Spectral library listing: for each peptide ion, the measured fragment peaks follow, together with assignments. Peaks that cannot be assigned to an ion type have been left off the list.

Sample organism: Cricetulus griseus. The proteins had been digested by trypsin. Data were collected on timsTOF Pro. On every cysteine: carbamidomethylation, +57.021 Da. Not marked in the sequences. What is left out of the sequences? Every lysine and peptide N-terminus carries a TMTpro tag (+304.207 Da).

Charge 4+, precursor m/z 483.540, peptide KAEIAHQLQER
110.072 (100.0) (immonium H)
304.160 (2.2) (y2)
305.213 (4.7) (intact tag)
432.220 (4.1) (y3)
469.304 (7.3) (b3²⁺)
545.301 (6.5) (y4)
656.331 (6.2) (y5-NH3)
673.363 (9.4) (y5)
737.520 (1.7) (b1)
810.424 (5.6) (y6)
881.457 (2.9) (y7)
909.600 (3.7) (a3)
1050.698 (1.9) (b4)
1121.729 (1.9) (b5)
Confidence in the match: 99%

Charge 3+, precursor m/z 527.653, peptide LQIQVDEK
305.215 (17.1) (intact tag)
390.306 (25.4) (a1)
418.297 (60.1) (b1)
451.320 (26.2) (y1)
518.358 (14.1) (a2)
546.354 (100.0) (b2)
580.357 (11.0) (y2)
631.443 (9.7) (a3)
659.437 (31.8) (b3)
695.388 (20.2) (y3)
759.499 (3.2) (a4)
787.497 (4.0) (b4)
794.457 (4.0) (y4)
Confidence in the match: 99%

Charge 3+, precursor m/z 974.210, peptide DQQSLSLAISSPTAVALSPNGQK
369.215 (7.6) (PTAV internal)
524.311 (7.1) (y7²⁺)
636.397 (14.6) (y3)
676.361 (14.8) (b3)
743.930 (18.6) (y12²⁺)
750.442 (12.6) (y4)
763.389 (11.4) (b4)
830.485 (19.8) (y5-NH3)
847.494 (78.8) (y5)
876.473 (15.5) (b5)
934.523 (29.6) (y6)
945.500 (46.7) (b6-H2O)
963.511 (13.1) (b6)
1047.609 (12.1) (y7)
1058.582 (9.0) (b7-H2O)
1076.578 (12.2) (b7)
1118.661 (9.6) (y8)
1147.632 (100.0) (b8)
Confidence in the match: 99%

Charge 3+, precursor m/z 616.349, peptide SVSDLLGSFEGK
120.082 (100.0) (immonium F)
451.322 (18.7) (y1)
491.313 (7.3) (b2)
508.342 (31.9) (y2)
637.382 (28.0) (y3)
693.372 (95.0) (b4)
806.454 (56.5) (b5)
928.504 (6.9) (y6)
Confidence in the match: 99%